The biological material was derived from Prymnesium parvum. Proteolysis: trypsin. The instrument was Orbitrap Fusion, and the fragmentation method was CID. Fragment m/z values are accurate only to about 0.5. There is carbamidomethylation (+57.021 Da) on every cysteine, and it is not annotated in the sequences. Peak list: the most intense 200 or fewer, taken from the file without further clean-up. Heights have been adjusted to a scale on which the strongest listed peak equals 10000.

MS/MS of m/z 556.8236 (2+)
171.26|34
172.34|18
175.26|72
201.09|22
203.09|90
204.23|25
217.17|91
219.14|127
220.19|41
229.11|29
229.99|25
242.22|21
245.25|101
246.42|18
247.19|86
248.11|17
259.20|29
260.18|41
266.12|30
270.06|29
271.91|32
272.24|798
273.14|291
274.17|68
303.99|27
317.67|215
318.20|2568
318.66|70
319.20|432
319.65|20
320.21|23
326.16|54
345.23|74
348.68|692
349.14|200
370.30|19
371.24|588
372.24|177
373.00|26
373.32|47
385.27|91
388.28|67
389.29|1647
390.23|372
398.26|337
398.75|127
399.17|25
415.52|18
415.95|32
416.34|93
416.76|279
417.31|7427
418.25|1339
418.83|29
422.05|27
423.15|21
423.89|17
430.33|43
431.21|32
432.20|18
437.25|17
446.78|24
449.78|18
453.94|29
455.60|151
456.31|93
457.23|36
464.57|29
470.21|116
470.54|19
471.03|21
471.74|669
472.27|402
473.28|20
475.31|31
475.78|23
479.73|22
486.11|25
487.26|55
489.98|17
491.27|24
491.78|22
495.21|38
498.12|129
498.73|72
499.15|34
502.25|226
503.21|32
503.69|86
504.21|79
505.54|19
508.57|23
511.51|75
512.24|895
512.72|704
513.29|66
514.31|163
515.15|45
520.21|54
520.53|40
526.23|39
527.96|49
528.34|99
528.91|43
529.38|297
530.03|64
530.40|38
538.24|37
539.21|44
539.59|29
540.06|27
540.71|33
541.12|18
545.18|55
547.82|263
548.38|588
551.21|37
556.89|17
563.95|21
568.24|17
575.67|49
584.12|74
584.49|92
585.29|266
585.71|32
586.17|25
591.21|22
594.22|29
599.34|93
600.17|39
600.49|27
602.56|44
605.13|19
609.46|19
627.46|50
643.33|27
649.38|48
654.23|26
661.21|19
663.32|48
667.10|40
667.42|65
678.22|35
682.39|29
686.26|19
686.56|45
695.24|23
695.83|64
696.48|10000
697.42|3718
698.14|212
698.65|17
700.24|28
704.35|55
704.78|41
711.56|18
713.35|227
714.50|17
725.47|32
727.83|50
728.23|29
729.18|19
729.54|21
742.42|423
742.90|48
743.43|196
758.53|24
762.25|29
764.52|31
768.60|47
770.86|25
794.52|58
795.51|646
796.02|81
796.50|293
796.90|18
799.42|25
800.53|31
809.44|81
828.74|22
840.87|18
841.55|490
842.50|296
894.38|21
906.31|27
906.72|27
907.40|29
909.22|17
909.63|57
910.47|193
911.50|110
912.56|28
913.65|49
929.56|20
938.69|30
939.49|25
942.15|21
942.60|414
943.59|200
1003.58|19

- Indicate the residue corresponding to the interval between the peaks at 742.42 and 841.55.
  Delta = 99.13; match: valine (V) (residue mass 99.07).

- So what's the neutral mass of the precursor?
  A neutral mass of 1111.633 Da follows from (m/z − 1.00728) × 2.

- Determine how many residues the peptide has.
  10 residues long.

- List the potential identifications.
  #1 GLFVPEVVPR, 0.99

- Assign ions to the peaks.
  y2 +PR at 272.24, y3 +V at 371.24, y6 +PEV at 696.48, y6(2+) at 348.68, y7 +V at 795.51, y7(2+) at 398.26, y8 +F at 942.60, y8(2+) at 471.74, b3 +GLF at 318.20, b4 +V at 417.31, b7 +PEV at 742.42, b8 +V at 841.55, a4 at 389.29, y3 iso1 at 372.24, b4 iso1 at 418.25, y6 iso1 at 697.42, b8 iso1 at 842.50, y8 iso1 at 943.59

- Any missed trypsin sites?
  None.

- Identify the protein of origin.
  threonine synthase (AB1Y20_002881, A0AB34JC00), residues 79 to 88.

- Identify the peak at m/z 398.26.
  At m/z 398.26: y7(2+), corresponding to the last 7 residues (VPEVVPR), charge 2+.

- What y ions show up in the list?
  y2, y3, y6, y7 and y8.